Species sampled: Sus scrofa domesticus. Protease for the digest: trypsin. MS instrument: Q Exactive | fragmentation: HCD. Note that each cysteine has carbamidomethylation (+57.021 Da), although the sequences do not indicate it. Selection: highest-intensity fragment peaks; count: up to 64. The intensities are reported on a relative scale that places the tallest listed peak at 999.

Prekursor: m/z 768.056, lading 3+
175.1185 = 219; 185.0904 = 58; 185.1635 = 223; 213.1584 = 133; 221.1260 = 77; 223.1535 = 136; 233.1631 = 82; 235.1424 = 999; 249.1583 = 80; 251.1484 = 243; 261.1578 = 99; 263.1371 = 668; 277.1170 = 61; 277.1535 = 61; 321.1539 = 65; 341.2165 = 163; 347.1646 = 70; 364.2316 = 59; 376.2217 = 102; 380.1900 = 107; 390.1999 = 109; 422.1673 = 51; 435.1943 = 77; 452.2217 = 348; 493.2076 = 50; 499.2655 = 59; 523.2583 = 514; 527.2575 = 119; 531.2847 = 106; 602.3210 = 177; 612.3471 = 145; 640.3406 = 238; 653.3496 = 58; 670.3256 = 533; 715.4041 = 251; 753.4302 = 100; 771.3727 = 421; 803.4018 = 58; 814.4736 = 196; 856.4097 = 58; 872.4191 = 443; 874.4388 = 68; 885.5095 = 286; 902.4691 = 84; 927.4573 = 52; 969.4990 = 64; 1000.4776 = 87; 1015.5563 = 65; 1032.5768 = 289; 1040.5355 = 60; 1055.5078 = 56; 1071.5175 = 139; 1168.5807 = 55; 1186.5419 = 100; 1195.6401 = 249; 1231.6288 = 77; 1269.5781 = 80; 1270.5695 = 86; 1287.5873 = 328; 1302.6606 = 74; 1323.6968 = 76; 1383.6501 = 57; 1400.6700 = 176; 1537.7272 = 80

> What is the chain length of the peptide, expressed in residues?
Peptide length = 20 residues.

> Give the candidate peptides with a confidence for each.
VYLFELHITDAQTTFAGGYR
Estimated confidence: secure

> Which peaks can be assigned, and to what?
175.1185 → y1
223.1535 → internal-LH-CO
233.1631 → internal-LF-CO
235.1424 → a2
249.1583 → internal-YL-CO
251.1484 → internal-LH
261.1578 → internal-LF
263.1371 → b2
277.1170 → internal-FE
277.1535 → internal-YL
321.1539 → y2-NH3
364.2316 → internal-LHI
376.2217 → b3
380.1900 → internal-ELH
390.1999 → internal-LFE
435.1943 → y4-NH3
452.2217 → y4
523.2583 → y5
527.2575 → y10-H2O²⁺
670.3256 → y6
771.3727 → y7
872.4191 → y8
902.4691 → b7
1000.4776 → y9
1015.5563 → b8
1055.5078 → b19-H2O²⁺
1071.5175 → y10
1186.5419 → y11
1231.6288 → b10
1269.5781 → y12-H2O
1270.5695 → y12-NH3
1287.5873 → y12
1302.6606 → b11
1383.6501 → y13-NH3
1400.6700 → y13
1537.7272 → y14
Probable co-eluting peptide: VIQYFAVIAAIGDR, charge 2, m/z 768.43; its peaks: b2 213.1584, b3 341.2165, y3 347.1646, y5 531.2847, y6 602.3210, y7 715.4041, y8 814.4736, y9 885.5095, y10 1032.5768, y11 1195.6401, y12 1323.6968